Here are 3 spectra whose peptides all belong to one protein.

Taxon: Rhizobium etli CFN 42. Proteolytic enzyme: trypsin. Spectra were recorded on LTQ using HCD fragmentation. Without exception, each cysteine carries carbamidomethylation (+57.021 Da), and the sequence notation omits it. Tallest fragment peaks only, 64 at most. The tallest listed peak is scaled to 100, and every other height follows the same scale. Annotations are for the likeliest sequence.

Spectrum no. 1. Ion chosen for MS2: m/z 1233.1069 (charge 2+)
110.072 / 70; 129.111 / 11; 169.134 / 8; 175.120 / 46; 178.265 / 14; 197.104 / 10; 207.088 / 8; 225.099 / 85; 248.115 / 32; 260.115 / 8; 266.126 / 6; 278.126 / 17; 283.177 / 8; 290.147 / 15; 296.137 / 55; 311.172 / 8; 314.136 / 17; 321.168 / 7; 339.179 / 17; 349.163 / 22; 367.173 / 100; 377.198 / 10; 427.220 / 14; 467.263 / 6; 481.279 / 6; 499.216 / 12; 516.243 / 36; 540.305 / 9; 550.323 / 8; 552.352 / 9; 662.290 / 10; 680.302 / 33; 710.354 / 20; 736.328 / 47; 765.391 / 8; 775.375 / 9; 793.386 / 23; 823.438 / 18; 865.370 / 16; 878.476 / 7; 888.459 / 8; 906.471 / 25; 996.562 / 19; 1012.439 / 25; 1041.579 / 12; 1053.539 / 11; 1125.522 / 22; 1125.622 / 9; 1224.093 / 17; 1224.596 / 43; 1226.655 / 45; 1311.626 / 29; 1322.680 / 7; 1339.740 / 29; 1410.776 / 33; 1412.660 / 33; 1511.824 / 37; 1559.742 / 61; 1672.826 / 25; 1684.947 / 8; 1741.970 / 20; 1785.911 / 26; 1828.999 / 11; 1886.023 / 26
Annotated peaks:
110.072  H immonium
175.120  y1
197.104  a2
207.088  b2-H2O
225.099  b2
278.126  b3-H2O
290.147  y2
296.137  b3
314.136  int(PTD)
339.179  a4
349.163  b4-H2O
367.173  b4
427.220  int(PTDL)
499.216  y4-NH3
516.243  y4
540.305  int(PTDLI)
662.290  b7-H2O
680.302  b7
736.328  y6
765.391  a8
775.375  b8-H2O
793.386  b8
865.370  y7
878.476  a9
888.459  b9-H2O
906.471  b9
1012.439  y8
1053.539  b10
1125.522  y9
1224.093  parent-H2O^2
1224.596  y10
1311.626  y11
1322.680  b13-H2O
1559.742  y13
1672.826  y14
1785.911  y15
Possible sequences: {"HSAAPTDLIFTSVLFEGYPEDR": "near certain"}

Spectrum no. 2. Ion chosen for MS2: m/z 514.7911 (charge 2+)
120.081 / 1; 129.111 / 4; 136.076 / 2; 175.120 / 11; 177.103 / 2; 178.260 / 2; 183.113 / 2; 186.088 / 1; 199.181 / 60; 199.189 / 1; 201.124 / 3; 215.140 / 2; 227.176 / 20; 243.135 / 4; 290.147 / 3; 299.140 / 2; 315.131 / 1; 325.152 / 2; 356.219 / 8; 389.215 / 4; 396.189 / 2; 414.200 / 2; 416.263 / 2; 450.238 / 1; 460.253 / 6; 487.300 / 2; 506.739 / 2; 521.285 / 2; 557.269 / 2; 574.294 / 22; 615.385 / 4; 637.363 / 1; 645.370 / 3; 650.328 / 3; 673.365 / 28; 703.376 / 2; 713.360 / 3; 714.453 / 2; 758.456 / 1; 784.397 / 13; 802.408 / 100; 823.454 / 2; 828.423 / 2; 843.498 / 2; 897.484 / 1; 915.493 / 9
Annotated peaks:
175.120  y1
186.088  int(NA)
199.181  a2
215.140  int(IE-CO)
227.176  b2
243.135  int(IE)
290.147  y2
356.219  b3
389.215  y3
414.200  int(EVNA)
460.253  y4
557.269  y5-NH3
574.294  y5
673.365  y6
784.397  y7-H2O
802.408  y7
897.484  y8-H2O
915.493  y8
Possible sequences: {"LIEVNAVDR": "near certain"}

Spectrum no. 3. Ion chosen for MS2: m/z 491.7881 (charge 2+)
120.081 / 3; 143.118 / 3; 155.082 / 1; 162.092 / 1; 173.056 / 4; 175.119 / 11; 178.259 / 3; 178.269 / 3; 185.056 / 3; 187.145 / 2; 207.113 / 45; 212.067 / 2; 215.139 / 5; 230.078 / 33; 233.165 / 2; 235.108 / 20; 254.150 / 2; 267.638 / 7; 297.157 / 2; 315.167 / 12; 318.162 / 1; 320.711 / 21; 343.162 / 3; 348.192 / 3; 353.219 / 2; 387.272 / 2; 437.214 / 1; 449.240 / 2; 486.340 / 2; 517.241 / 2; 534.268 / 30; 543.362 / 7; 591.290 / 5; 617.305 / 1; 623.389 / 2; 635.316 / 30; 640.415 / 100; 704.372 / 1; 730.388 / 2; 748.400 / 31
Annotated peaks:
155.082  int(PG)
173.056  b2
175.119  y1
212.067  b3-H2O
230.078  b3
254.150  int(PGV)
315.167  a4
320.711  y6^2
343.162  b4
353.219  int(PGVV)
387.272  y3
486.340  y4
543.362  y5
623.389  y6-NH3
640.415  y6
Possible sequences: {"DGGIPGVVLR": "near certain"}
Probably co-isolated: SFITPFDR (2+), giving b2 235.108, b3 348.192, y3 437.214, b4 449.240, y4 534.268, y5 635.316, y6 748.400

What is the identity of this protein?
UDP-N-acetylenolpyruvoylglucosamine reductase (murB, Q2K6C3).

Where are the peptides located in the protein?
DGGIPGVVLR (80-89), LIEVNAVDR (158-166), HSAAPTDLIFTSVLFEGYPEDR (184-205).

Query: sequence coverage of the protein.
That is 41 of 324 residues, so 13%.